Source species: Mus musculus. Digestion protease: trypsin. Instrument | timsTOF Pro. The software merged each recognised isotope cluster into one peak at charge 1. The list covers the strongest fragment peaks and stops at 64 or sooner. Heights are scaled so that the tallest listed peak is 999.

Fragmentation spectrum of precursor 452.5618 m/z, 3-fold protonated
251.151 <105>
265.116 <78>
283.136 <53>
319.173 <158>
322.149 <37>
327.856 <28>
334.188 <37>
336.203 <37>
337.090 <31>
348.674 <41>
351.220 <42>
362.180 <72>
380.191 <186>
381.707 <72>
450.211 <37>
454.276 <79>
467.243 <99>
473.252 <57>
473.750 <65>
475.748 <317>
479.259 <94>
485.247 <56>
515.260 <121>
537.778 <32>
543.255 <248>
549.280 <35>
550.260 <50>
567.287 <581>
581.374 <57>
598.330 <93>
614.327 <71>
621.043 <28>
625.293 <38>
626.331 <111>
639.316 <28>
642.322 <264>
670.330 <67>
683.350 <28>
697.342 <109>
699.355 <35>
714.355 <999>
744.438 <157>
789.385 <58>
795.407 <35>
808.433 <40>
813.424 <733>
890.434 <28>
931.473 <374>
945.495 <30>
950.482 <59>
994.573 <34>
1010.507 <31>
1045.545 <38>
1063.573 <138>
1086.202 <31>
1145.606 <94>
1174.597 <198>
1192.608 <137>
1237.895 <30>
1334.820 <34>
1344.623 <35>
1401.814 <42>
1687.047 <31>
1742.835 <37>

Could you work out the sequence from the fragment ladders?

The precursor, m/z 452.5618 with charge state 3+, has neutral mass 1354.664 Da.

y ladder, read from the C-terminal end, beginning with water plus a proton (19.018):
y? 319.173: +300.155 = residues left unassigned
y? 567.287: +248.114 = a gap that may be F + T (this step gives no order)
y? 714.355: +147.068 = F
y? 813.424: +99.069 = V
y? 950.482: +137.058 = H
y? 1063.573: +113.091 = L/I
y? 1192.608: +129.035 = E
Taking the last y ion from MH+ leaves 163.06 = Y

From the N-terminus, the b series, with one proton (1.007) as its origin:
b? 543.255: +542.248 = residues left unassigned
b? 642.322: +99.067 = V
b? 789.385: +147.063 = F
b? 890.434: +101.049 = T

Joining the ladders at b 890.434 and y 319.173: 147.07 = F

These steps get as far as YELHVFTF[300.155], leaving the gaps open. I and L are not distinguished.

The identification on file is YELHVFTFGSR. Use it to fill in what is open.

300.155 Da is GSR, whose residues add up to 300.155.
Peptide mass: 1354.667 Da (calculated).

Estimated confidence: 0.99
Annotation: 251.151 int(LH), 265.116 a2+, 319.173 y3+, 348.674 y6-H2O++, 362.180 int(ELH-H2O), 380.191 int(ELH), 475.748 y8++, 479.259 int(ELHV), 485.247 int(HVFT), 515.260 a4+, 543.255 b4+, 549.280 y5-H2O+, 550.260 y5-NH3+, 567.287 y5+, 614.327 a5+, 642.322 b5+, 714.355 y6+, 789.385 b6+, 795.407 y7-H2O+, 813.424 y7+, 890.434 b7+, 950.482 y8+, 1063.573 y9+, 1174.597 y10-H2O+, 1192.608 y10+